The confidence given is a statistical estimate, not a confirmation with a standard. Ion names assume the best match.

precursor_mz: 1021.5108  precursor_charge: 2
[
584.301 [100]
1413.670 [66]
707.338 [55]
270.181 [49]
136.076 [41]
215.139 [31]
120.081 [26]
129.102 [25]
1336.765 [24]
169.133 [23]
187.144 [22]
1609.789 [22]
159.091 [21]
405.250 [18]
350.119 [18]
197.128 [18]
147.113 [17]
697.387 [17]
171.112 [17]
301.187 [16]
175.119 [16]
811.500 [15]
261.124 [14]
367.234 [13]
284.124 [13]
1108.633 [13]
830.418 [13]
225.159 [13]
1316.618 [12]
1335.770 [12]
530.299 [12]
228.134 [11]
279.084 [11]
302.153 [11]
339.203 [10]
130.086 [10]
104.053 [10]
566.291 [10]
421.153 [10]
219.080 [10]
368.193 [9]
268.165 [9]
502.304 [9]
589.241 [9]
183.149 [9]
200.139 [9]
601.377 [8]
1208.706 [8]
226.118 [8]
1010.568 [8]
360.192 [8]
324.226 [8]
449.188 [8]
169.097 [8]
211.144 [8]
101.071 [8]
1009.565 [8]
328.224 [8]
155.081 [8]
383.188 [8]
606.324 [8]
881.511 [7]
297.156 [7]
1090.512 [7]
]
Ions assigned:
175.119 y1
1316.618 y10
1413.670 y11
707.338 y11++
1609.789 y13
171.112 b2
270.181 b3
530.299 b5
502.304 a5
360.192 internal-VYP
104.053 immonium M
136.076 immonium Y
159.091 immonium W
Candidate: LGVYPVPPEANIWWMNR [fairly high]
PTMs: none
Theoretical neutral mass: 2041.0244 Da
Precursor error: -8.5 ppm
Explained intensity: 32%
Bond coverage: 7 of 16
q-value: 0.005
Neutral mass: 2041.007 Da

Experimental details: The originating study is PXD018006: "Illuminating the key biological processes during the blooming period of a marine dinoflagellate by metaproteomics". Taxonomy: Prorocentrum donghaiense. Sample conditions: material: cells (field phytoplankton); setting: coastal sea, dinoflagellate bloom area; extract: tryptic peptides, high-pH reversed-phase fraction. Protease: trypsin. The fragmentation method was HCD, and the measurements were made on Q Exactive HF.